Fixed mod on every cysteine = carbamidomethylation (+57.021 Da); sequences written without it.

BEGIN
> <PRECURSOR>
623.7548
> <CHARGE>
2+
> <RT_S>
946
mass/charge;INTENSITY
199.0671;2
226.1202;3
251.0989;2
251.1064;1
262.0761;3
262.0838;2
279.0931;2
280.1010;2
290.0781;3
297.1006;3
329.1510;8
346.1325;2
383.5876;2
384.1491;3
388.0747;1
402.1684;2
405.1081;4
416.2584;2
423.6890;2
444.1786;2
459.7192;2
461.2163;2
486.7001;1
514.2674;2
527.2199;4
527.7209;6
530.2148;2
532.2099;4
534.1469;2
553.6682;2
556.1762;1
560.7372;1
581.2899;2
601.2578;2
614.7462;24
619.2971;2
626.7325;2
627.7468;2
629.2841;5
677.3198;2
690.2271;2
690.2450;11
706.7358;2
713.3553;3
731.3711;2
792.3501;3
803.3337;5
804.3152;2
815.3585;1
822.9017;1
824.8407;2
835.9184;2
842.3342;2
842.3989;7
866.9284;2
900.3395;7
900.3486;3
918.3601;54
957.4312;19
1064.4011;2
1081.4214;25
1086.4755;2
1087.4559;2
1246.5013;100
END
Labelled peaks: 329.1510 is y2, 444.1786 is y3, 713.3553 is y5, 842.3989 is y6, 957.4312 is y7, 1086.4755 is y8, 290.0781 is b2, 405.1081 is b3, 534.1469 is b4, 690.2450 is b5, 803.3337 is b6, 402.1684 is b6++, 918.3601 is b7, 1081.4214 is b8, 900.3486 is b7-H2O, 1064.4011 is b8-NH3, 532.2099 is b8-H2O++, 262.0838 is a2, 614.7462 is prec-H2O++, 1246.5013 is prec, 530.2148 is internal-EDER
Candidates:
- CEDERIDYF (prob. 0.99)
Mods: only the fixed ones
Monoisotopic mass: 1245.4972 Da
Mass error: -1.7 ppm
Explained intensity: 75%
Backbone bonds with an ion: 8 of 8
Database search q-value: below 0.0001
Observed mass: 1245.495 Da

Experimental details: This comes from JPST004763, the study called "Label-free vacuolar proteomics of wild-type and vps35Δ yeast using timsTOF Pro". The sample was sourced from Saccharomyces cerevisiae. Isolated vacuoles digested with the iST kit; label-free DDA-PASEF on a timsTOF Pro; searched against UniProt yeast with PEAKS Studio X at 1% FDR. The sample: strain: BY4741; material: isolated vacuoles; genotype: vps35 deletion; time: stationary phase. Enzyme used for proteolysis: trypsin. The instrument used was timsTOF Pro.